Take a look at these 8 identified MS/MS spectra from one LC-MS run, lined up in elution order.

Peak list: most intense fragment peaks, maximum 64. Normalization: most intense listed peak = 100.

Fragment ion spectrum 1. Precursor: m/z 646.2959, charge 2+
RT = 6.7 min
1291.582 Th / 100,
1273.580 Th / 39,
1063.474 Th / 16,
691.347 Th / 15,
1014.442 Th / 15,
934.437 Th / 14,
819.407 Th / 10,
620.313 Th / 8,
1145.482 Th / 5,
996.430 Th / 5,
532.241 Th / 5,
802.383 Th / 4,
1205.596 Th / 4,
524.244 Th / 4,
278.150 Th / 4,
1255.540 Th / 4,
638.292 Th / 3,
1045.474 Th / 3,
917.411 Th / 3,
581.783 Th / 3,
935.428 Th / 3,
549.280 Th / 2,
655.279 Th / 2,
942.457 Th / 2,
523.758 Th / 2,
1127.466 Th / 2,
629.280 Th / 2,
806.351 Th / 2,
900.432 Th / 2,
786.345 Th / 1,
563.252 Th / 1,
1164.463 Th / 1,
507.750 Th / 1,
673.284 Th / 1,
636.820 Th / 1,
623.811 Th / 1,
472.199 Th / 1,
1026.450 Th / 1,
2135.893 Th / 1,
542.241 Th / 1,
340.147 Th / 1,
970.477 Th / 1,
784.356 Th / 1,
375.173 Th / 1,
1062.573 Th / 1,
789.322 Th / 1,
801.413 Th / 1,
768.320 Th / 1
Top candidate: EVEDQAARDMK (99%)
Error: -7.9 ppm | Order taken from the database: R8-D9
Annotated peaks: 1291.58: precursor, 1063.47: y9, 691.35: y6, 1014.44: b9, 934.44: y8, 819.41: y7, 620.31: y5, 1145.48: b10, 996.43: b9-H2O, 532.24: y9++, 802.38: y7-NH3, 278.15: y2, 1045.47: y9-H2O, 917.41: y8-NH3, 581.78: y10++, 935.43: y8 iso1, 549.28: y4, 1127.47: b10-H2O, 472.20: int(VEDQ), 340.15: b3-H2O, 375.17: y3-H2O

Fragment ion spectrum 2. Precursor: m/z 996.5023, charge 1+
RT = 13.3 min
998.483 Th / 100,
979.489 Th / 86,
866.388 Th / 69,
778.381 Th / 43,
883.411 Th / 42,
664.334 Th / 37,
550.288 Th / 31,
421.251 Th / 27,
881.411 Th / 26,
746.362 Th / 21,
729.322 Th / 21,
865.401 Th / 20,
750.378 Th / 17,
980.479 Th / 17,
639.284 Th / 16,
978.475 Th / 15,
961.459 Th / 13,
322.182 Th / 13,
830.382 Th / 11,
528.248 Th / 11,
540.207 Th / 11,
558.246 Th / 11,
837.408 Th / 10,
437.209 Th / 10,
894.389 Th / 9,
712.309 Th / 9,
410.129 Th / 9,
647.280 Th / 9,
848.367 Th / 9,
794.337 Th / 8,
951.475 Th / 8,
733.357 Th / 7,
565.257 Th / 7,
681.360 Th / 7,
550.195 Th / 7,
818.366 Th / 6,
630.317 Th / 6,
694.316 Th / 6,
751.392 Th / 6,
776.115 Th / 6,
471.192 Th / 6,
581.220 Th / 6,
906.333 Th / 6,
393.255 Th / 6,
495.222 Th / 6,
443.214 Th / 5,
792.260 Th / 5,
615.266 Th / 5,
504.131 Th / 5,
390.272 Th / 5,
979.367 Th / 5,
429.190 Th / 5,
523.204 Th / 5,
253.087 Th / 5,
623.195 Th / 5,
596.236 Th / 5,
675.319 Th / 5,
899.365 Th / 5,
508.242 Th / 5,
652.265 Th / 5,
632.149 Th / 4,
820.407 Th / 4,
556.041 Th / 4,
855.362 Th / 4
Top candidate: IHAVENNSL (99%)
Error: -8.6 ppm | Order taken from the database: none
Annotated peaks: 866.39: y8-NH3, 778.38: b7, 883.41: y8, 664.33: b6, 550.29: b5, 421.25: b4, 746.36: y7, 729.32: y7-NH3, 865.40: b8, 750.38: a7, 978.48: precursor-H2O, 322.18: b3, 558.25: y5-H2O, 837.41: a8, 437.21: int(HAVE), 848.37: b8-NH3, 751.39: a7 iso1, 393.26: a4, 675.32: y6

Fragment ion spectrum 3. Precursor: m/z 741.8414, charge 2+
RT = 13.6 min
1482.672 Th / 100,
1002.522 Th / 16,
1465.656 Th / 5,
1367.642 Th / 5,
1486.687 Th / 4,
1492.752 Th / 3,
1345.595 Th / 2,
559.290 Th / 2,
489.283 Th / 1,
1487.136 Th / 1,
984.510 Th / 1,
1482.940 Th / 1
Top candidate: DSYDPISTDASRR (85%)
Error: -4.3 ppm | Order taken from the database: S2-Y3, P5-D9, A10-R13
Annotated peaks: 1482.67: precursor, 1002.52: y9, 1367.64: y12, 559.29: y10++, 489.28: y4, 984.51: y9-H2O

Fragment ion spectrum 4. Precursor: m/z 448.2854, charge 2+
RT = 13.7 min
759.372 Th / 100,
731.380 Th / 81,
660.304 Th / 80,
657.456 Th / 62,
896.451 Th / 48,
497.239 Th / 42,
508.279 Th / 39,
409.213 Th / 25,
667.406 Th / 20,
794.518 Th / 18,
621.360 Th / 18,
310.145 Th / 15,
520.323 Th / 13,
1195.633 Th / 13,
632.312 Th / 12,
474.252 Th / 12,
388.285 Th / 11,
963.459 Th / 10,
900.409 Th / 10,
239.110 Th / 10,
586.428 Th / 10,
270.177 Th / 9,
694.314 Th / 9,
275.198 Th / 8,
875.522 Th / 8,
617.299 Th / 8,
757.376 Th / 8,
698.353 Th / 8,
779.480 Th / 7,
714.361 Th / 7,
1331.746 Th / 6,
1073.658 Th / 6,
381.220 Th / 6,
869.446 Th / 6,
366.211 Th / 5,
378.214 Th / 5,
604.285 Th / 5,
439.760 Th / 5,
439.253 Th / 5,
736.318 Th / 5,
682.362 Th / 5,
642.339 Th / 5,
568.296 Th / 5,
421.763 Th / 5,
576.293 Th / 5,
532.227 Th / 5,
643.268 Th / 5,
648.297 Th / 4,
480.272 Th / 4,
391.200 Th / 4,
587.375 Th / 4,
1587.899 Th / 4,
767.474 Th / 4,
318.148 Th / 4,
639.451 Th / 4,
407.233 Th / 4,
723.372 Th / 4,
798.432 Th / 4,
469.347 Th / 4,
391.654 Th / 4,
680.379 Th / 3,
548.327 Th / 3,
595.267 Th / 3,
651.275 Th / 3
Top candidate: THAVVIKK (99%)
Error: -9.9 ppm | Order taken from the database: none
Annotated peaks: 657.46: y6, 508.28: b5, 409.21: b4, 794.52: y7, 621.36: b6, 310.15: b3, 388.29: y3, 239.11: b2, 270.18: int(AVV), 381.22: a4, 391.20: b4-H2O, 407.23: int(HAVV), 469.35: y4-H2O

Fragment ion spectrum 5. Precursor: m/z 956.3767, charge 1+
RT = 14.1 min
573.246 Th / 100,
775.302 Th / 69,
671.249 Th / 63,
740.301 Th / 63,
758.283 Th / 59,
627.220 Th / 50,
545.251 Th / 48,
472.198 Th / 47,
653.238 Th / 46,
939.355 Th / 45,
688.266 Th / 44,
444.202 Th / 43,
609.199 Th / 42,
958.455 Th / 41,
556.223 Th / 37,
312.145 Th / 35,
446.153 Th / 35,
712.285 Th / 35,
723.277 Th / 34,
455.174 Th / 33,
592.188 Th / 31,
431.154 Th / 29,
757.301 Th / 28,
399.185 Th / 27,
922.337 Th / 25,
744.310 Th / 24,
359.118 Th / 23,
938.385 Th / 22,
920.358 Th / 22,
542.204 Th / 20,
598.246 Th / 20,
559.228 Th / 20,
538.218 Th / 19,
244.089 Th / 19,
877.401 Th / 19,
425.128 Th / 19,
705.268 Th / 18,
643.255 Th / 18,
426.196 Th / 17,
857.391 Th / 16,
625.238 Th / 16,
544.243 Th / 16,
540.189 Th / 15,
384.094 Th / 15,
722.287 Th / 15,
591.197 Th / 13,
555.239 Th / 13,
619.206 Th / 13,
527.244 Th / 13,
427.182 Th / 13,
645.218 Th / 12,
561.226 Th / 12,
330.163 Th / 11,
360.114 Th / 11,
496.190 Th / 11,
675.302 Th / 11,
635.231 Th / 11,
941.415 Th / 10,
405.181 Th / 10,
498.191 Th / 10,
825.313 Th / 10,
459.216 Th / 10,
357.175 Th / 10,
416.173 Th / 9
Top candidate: DTLNEDSY (99%)
Error: -8.0 ppm | Order taken from the database: D1-T2
Annotated peaks: 573.25: b5, 775.30: b7, 671.25: b6-NH3, 740.30: y6, 758.28: b7-NH3, 627.22: y5, 545.25: a5, 472.20: int(LNED), 939.36: precursor-NH3, 688.27: b6, 444.20: b4, 556.22: b5-NH3, 446.15: int(NEDS), 723.28: y6-NH3, 757.30: b7-H2O, 359.12: int(NED), 244.09: int(NE), 426.20: b4-H2O, 722.29: y6-H2O, 555.24: b5-H2O, 427.18: b4-NH3, 330.16: b3, 357.18: int(LNE)

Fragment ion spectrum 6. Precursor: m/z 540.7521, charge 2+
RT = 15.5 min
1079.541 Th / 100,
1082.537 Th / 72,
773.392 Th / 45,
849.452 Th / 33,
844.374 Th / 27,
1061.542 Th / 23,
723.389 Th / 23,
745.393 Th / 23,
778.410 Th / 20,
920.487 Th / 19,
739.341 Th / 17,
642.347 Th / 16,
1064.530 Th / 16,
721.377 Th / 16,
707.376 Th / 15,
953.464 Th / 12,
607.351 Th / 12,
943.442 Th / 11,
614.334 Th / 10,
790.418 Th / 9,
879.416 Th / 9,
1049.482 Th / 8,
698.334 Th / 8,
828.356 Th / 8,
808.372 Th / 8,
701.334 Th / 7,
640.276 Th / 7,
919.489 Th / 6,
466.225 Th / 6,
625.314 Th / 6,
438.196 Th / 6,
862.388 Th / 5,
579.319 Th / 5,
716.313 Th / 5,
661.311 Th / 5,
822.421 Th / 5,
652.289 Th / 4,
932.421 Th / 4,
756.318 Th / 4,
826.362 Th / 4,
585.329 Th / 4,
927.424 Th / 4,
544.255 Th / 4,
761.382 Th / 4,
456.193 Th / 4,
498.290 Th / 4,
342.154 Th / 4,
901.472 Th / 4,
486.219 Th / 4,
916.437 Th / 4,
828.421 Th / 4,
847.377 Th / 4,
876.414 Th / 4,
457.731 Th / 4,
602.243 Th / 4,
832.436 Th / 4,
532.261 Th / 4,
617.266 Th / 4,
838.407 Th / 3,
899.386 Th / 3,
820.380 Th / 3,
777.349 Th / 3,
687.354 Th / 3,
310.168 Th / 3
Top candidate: HVAGPYNHW (90%)
Error: -3.8 ppm | Order taken from the database: A3-G4, P5-Y6
Annotated peaks: 844.37: y7, 739.34: b7, 943.44: y8, 625.31: b6, 716.31: y5, 756.32: y6-NH3, 456.19: y3, 342.15: y2, 876.41: b8, 602.24: y4-NH3

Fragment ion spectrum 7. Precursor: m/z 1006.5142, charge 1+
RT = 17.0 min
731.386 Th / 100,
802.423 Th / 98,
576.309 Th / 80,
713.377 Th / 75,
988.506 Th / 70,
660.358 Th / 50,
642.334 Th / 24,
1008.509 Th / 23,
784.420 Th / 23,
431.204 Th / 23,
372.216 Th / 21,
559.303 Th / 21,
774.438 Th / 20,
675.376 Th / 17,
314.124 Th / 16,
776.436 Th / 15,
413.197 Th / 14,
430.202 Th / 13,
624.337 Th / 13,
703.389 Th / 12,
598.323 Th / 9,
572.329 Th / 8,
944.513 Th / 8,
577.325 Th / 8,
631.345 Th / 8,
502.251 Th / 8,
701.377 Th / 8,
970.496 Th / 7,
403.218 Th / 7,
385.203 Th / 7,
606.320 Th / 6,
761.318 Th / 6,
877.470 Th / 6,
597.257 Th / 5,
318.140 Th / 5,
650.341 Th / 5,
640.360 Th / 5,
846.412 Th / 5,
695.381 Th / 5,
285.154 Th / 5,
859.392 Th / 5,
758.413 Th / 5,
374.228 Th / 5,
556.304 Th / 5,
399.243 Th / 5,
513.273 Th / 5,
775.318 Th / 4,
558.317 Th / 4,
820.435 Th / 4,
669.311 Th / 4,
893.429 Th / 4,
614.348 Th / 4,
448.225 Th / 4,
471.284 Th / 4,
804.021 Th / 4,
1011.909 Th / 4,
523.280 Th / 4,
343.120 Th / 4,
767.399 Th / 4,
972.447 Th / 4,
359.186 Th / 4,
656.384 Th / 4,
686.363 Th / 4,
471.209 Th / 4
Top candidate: ETTVKTAAW (99%)
Error: -6.1 ppm | Order taken from the database: T6-A7
Annotated peaks: 731.39: b7, 802.42: b8, 576.31: y5, 713.38: b7-H2O, 988.51: precursor-H2O, 642.33: b6-H2O, 784.42: b8-H2O, 372.22: int(KTAA), 559.30: b5, 774.44: a8, 675.38: y6, 413.20: b4-H2O, 430.20: y4-H2O, 703.39: a7, 877.47: y8, 758.41: y7-H2O

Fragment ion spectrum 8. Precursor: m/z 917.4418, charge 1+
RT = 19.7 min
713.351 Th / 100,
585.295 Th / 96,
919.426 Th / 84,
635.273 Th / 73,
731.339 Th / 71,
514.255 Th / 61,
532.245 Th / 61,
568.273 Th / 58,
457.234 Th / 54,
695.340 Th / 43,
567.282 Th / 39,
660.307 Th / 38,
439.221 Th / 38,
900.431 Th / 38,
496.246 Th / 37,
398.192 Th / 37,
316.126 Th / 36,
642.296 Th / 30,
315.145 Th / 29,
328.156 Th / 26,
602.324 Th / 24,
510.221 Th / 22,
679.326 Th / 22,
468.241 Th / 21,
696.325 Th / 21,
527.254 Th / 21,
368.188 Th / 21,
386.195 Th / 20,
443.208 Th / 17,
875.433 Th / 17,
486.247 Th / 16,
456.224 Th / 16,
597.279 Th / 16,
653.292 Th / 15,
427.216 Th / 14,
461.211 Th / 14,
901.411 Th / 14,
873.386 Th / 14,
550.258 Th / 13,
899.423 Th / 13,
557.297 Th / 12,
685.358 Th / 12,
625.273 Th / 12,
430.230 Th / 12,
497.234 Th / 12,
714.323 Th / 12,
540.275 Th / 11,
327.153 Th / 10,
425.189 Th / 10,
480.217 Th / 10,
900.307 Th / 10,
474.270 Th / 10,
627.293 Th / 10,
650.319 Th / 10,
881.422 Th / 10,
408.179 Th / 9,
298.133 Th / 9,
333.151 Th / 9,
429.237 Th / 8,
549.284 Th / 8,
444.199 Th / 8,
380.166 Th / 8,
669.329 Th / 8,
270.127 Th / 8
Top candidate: SAVQAQAGW (85%); QLSGAQQW (15%)
More than one sequence is compatible with the scan.
Error: -6.3 ppm | Order taken from the database: S1-V3, A7-G8
Annotated peaks (first sequence): 713.35: b8, 585.30: b6, 532.25: y5, 568.27: b6-NH3, 457.23: b5, 695.34: b8-H2O, 567.28: b6-H2O, 660.31: y6, 439.22: b5-H2O, 900.43: precursor-NH3, 315.15: y3-H2O, 328.16: int(QAQ), 696.33: b8-NH3, 368.19: b4-H2O, 386.20: b4, 461.21: y4, 899.42: precursor-H2O, 557.30: a6, 685.36: a8, 333.15: y3, 429.24: a5

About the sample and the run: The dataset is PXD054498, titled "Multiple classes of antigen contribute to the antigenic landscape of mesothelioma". The sample was obtained from Homo sapiens. Prep note: protease digestion skipped. The measurements were made on Bruker Daltonics timsTOF series.